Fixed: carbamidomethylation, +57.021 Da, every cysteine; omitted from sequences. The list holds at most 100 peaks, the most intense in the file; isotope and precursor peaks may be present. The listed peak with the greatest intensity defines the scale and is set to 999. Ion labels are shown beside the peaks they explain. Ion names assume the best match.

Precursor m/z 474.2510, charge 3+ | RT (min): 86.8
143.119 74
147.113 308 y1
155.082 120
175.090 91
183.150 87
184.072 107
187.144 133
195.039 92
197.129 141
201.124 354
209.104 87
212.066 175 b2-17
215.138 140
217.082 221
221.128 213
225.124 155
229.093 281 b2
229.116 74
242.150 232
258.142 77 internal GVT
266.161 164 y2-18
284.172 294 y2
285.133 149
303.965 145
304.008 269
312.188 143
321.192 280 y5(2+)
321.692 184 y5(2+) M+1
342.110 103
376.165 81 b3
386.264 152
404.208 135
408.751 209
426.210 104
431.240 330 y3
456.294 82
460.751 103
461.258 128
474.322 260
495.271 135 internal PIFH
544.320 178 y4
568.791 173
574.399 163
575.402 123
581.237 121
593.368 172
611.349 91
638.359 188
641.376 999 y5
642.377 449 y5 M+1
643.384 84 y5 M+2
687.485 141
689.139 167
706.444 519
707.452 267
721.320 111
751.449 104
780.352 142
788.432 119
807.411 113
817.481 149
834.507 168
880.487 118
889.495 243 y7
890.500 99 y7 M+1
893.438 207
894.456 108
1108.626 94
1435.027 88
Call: NNFGVTFPIFHK (confident, 99%)
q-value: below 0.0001

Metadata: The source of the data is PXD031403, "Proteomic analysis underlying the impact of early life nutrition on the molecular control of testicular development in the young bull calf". Sample source (organism): Bos taurus. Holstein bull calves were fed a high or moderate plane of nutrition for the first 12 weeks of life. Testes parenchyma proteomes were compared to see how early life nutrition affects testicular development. Sample details: material: testes parenchyma. Proteolytic enzyme: trypsin. Tandem mass spectra were obtained on Q Exactive by means of HCD fragmentation.